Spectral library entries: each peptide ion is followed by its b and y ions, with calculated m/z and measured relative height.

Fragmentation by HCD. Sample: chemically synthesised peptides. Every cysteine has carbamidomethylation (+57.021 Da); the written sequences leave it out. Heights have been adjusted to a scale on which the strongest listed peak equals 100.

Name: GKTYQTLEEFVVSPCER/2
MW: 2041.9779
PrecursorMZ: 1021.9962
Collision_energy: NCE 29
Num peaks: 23
175.119 16 y1
186.124 26 b2
287.171 16 b3
450.235 16 b4
561.245 65 y4
648.277 100 y5
679.341 14 b6
747.345 62 y6
792.425 17 b7
846.414 48 y7
921.468 25 b8
993.482 61 y8
1050.510 15 b9
1122.525 45 y9
1197.579 15 b10
1251.567 76 y10
1296.647 27 b11
1364.651 39 y11
1395.715 22 b12
1465.699 76 y12
1593.758 25 y13
1756.821 14 y14
1857.869 15 y15

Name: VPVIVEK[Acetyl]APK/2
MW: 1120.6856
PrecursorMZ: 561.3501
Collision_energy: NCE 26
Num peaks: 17
197.128 26 b2
244.166 7 y2
296.197 12 b3
315.203 3 y3
409.281 10 b4
463.289 2 y8^2
485.308 4 y4
508.349 3 b5
511.816 100 y9^2
614.351 12 y5
637.392 1 b6
713.419 30 y6
807.497 1 b7
826.503 41 y7
878.535 2 b8
925.572 28 y8
1022.624 9 y9

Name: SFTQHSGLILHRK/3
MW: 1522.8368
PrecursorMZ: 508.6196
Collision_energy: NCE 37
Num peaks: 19
147.113 49 y1
220.640 12 y3^2
235.108 35 b2
277.182 12 y4^2
303.214 24 y2
333.724 6 y5^2
440.273 76 y3
462.293 20 y8^2
486.251 13 b9^2
530.822 58 y9^2
553.357 100 y4
594.852 7 y10^2
645.375 22 y11^2
666.441 36 y5
836.547 45 y7
858.410 20 b8
923.578 75 y8
971.495 6 b9
1060.637 21 y9

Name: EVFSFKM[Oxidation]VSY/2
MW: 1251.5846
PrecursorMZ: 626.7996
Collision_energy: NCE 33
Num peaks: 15
182.081 100 y1
229.118 71 b2
269.113 83 y2
368.182 3 y3
376.187 6 b3
463.219 6 b4
515.217 8 y4
643.312 29 y5
738.382 13 b6
790.380 21 y6
877.412 32 y7
885.417 18 b7
984.486 11 b8
1024.481 31 y8
1071.518 4 b9

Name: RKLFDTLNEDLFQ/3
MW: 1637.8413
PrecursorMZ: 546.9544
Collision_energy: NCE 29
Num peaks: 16
147.076 75 y1
294.145 26 y2
398.287 2 b3
437.761 2 b7^2
494.782 4 b8^2
545.356 2 b4
559.304 7 b9^2
616.817 100 b10^2
660.383 6 b5
673.359 25 b11^2
746.893 5 b12^2
761.430 2 b6
874.515 5 b7
988.557 2 b8
1232.627 8 b10
1345.711 5 b11

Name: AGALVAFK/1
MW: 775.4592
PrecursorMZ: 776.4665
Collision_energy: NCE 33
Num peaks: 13
129.066 2 b2
147.113 24 y1
200.103 51 b3
294.181 52 y2
313.187 100 b4
365.218 100 y3
412.255 58 b5
464.287 47 y4
483.293 47 b6
577.371 12 y5
630.361 9 b7
648.408 6 y6
705.429 4 y7

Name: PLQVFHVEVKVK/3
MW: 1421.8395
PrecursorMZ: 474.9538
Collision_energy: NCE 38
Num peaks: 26
147.113 100 y1
211.144 48 b2
246.181 48 y2
339.203 75 b3
361.703 20 b6^2
374.276 24 y3
419.761 30 y7^2
438.271 51 b4
473.345 27 y4
475.758 8 b8^2
493.295 13 y8^2
525.293 11 b9^2
542.829 6 y9^2
585.340 21 b5
589.340 7 b10^2
602.387 49 y5
606.859 4 y10^2
663.401 7 y11^2
701.456 49 y6
722.398 23 b6
821.467 23 b7
838.515 25 y7
950.509 16 b8
985.583 26 y8
1049.578 7 b9
1084.651 10 y9

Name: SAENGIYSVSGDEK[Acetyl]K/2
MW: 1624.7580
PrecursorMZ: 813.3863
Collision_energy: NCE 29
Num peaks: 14
147.113 22 y1
159.076 39 b2
288.119 8 b3
317.218 16 y2
446.261 4 y3
459.183 14 b5
572.267 8 b6
618.309 17 y5
705.341 51 y6
891.442 54 y8
1054.505 100 y9
1167.589 7 y10
1224.611 23 y11
1338.654 5 y12

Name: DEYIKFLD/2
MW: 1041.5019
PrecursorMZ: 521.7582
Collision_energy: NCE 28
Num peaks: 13
134.045 32 y1
245.077 100 b2
247.129 7 y2
394.197 8 y3
399.723 10 y6^2
408.140 32 b3
521.224 10 b4
522.292 86 y4
635.376 61 y5
649.319 5 b5
796.388 36 b6
798.440 80 y6
909.472 11 b7

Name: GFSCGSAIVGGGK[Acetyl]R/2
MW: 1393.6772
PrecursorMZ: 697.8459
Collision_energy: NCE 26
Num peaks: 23
175.119 6 y1
205.097 13 b2
292.129 8 b3
345.224 2 y2
402.246 5 y3
452.160 2 b4
459.267 15 y4
509.181 6 b5
516.289 99 y5
552.285 14 y11^2
595.801 18 y12^2
596.213 1 b6
615.357 100 y6
667.250 10 b7
669.335 2 y13^2
728.441 50 y7
780.334 13 b8
799.478 35 y8
879.403 10 b9
886.510 25 y9
943.532 58 y10
1103.563 17 y11
1190.595 15 y12